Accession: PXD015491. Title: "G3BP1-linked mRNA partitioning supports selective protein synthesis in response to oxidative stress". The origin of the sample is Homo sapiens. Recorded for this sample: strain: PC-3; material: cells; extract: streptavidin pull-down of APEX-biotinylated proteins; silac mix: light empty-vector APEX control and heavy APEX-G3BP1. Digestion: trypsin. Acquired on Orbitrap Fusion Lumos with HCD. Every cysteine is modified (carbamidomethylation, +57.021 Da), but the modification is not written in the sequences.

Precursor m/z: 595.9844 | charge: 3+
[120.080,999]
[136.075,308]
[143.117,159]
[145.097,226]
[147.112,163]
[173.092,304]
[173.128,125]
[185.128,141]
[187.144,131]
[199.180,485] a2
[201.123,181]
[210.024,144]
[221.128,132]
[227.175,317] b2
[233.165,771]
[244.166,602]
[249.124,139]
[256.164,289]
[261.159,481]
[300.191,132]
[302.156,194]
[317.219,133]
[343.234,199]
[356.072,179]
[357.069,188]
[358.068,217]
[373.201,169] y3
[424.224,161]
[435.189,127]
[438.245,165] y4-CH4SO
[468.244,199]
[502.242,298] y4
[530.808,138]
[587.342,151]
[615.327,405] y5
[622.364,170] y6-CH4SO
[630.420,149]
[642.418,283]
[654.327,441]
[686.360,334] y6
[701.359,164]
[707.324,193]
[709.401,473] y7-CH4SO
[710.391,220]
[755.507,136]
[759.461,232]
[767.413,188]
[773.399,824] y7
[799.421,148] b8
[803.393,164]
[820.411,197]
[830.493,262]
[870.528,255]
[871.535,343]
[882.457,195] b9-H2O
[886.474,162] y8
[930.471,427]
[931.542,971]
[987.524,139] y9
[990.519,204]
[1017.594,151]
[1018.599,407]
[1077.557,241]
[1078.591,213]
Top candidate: LLAEETAATISAIEAM[Oxidation]K[Label:13C(6)15N(2)]
Estimated confidence: 99%
Mods: oxidation on M16 and a heavy SILAC label on K17
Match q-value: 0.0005
Protein match: Myosin phosphatase Rho-interacting protein (MPRIP, Q6WCQ1)
Protein's organism: Homo sapiens
Precursor neutral mass: 1784.931 Da
Order not fixed by the main ion series: A3-A8, A15-K17